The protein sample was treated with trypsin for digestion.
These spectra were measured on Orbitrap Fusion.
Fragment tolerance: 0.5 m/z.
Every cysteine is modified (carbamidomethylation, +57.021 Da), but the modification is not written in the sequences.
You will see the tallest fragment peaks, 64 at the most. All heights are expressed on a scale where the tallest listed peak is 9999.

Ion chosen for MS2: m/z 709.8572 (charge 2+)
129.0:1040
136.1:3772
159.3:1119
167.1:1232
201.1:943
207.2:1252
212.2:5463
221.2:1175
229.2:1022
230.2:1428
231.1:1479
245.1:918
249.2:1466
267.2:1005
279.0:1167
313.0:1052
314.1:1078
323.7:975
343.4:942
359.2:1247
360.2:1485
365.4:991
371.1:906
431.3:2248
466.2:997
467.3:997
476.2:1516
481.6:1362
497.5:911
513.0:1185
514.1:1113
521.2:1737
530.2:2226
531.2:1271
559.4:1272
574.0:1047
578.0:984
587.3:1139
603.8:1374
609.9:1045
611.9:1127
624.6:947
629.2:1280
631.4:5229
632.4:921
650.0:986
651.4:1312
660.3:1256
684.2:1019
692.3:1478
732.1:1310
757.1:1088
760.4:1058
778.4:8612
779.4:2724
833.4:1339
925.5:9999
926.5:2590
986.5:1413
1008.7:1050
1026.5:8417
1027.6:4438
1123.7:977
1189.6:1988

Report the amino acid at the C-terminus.
R, arginine.

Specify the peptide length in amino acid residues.
Residue count: 13.

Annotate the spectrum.
360.2 y3+ +NAR, 431.3 y4+ +A, 530.2 y5+ +V, 631.4 y6+ +T, 778.4 y7+ +F, 925.5 y8+ +F, 1026.5 y9+ +T, 1189.6 y10+ +Y, 230.2 b3+ +GTA, 229.2 y2-NH3+, 212.2 b3-H2O+, 476.2 b5-H2O+, 466.2 a5+, 760.4 y7-H2O+ or a7+, 136.1 Y immonium, 632.4 y6+ iso1, 779.4 y7+ iso1, 926.5 y8+ iso1, 1027.6 y9+ iso1

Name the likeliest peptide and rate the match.
GTAYTFFTVANAR
Match confidence: very high, 99%

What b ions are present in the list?
b3.

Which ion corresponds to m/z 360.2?
The ion y3+ gives the peak at m/z 360.2; it corresponds to the last 3 residues (NAR), charge 1+.

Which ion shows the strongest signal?
The ion y8+ accounts for m/z 925.5: the last 8 residues (FFTVANAR), charge 1+.